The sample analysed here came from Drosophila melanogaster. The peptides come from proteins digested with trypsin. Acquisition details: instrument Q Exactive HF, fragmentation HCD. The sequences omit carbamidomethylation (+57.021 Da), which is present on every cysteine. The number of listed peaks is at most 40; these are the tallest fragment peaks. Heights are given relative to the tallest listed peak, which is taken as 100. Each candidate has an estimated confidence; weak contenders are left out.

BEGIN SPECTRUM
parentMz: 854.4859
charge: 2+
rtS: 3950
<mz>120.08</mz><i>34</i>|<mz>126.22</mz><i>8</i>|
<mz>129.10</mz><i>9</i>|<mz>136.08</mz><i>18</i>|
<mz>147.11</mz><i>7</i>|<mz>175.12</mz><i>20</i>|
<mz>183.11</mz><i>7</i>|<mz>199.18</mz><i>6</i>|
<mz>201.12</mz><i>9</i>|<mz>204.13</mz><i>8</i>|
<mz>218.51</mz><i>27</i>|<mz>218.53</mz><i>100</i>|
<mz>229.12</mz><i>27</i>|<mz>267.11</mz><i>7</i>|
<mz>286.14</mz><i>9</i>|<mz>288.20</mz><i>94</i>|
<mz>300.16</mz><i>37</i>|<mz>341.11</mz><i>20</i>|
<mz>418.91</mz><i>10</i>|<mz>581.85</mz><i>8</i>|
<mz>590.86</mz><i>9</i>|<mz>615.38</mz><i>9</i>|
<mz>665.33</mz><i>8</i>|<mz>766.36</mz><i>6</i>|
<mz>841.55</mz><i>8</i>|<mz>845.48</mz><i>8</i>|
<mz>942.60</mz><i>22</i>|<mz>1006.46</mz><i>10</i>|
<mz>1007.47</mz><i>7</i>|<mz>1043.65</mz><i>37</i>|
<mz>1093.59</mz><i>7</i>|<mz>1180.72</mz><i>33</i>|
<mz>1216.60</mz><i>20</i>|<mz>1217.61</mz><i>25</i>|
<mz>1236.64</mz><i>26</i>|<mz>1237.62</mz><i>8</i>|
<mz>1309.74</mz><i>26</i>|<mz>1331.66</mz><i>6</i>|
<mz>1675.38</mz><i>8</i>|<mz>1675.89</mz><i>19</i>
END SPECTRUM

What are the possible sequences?
LDAVEHTTLIIVDLR
Reliability: near certain

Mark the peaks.
288.20 (y2), 300.16 (b3), 1043.65 (y9), 1180.72 (y10), 229.12 (b2), 1309.74 (y11), 942.60 (y8), 175.12 (y1), 201.12 (a2), 590.86 (y10 2+), 286.14 (internal-DAV), 615.38 (y5), 581.85 (y10-H2O 2+), 841.55 (y7), 665.33 (b6), 845.48 (prec-H2O 2+), 1093.59 (b10), 267.11 (internal-EH), 766.36 (b7)

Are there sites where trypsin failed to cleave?
No site was missed.

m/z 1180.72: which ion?
The ion at m/z 1180.72 is y10, corresponding to the last 10 residues (HTTLIIVDLR), charge 1+.

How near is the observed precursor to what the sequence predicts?
Theoretical m/z 854.4856; mass error +0.3 ppm.

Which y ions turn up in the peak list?
y1, y2, y5, y7, y8, y9, y10 and y11.